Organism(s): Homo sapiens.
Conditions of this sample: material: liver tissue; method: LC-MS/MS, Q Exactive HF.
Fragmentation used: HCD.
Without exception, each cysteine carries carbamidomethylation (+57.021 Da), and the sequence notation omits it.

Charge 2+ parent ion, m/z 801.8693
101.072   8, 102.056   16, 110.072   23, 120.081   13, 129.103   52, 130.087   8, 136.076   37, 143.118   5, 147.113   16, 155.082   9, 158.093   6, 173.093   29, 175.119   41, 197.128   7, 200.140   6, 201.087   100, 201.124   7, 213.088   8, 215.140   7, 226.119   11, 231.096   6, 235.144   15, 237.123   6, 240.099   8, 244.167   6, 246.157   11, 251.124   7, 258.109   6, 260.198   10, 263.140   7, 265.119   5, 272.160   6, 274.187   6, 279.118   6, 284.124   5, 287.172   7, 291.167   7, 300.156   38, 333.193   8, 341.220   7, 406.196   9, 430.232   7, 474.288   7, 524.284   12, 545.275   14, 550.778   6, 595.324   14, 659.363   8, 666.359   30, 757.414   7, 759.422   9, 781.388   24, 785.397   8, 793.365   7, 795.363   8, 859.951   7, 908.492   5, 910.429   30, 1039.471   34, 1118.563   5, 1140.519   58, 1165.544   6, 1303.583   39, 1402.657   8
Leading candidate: AEVYTEEDAASYVR
Conf.: 0.99
Modified residues: none
Elemental formula: C69H103N17O27
Matched intensity: 61%
Taxon: Homo sapiens
Order taken from the database: A1-E2, S11-Y12
Peak labels: b2 (201.087); y10 (1140.519); y1 (175.119); y11 (1303.583); b3 (300.156); immonium Y (136.076); y9 (1039.471); y8 (910.429); y6 (666.359); a2 (173.093); y7 (781.388); immonium E (102.056); int VY-28 (235.144); y5 (595.324); y4 (524.284); y12 (1402.657); int TE-18 (213.088); int VY (263.140); a3 (272.160); int TE (231.096); int YT-28 (237.123); int DAA (258.109); y1-17 (158.093); y2 (274.187); int YT (265.119)